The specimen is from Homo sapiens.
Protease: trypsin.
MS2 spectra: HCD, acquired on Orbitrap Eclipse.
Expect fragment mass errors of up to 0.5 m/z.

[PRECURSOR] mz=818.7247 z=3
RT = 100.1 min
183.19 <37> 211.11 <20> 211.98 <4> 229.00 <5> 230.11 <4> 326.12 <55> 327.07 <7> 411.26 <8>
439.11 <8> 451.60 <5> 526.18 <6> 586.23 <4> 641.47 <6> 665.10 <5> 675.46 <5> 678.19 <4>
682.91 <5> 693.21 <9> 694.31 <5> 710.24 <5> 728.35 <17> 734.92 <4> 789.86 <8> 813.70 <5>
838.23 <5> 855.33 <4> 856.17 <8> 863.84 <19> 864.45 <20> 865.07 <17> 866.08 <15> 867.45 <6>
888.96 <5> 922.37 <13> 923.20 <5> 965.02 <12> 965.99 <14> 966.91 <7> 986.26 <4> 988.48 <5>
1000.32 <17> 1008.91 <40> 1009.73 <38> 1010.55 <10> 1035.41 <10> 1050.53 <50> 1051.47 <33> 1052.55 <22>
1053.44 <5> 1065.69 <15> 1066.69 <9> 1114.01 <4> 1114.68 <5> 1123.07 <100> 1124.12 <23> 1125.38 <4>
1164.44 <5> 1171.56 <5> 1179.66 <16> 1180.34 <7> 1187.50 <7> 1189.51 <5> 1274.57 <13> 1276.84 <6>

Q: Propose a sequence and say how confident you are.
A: PLDISSDPLNQSHPSGMLC(+57.02)VMR (99%)

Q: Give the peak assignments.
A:
* 678.19 = y5
* 1050.53 = y9
* 1187.50 = y10
* 1274.57 = y11
* 863.84 = y15^2
* 965.02 = y17^2
* 1008.91 = y18^2
* 211.11 = b2
* 326.12 = b3
* 439.11 = b4
* 728.35 = b7
* 888.96 = b17^2
* 1035.41 = b10-NH3
* 183.19 = a2
* 411.26 = a4
* 1051.47 = y9 13C

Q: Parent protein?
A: A-kinase anchor protein 11 (AKAP11, Q9UKA4), residues 107 to 128.

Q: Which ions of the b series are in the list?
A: b2, b3, b4, b7 and b17.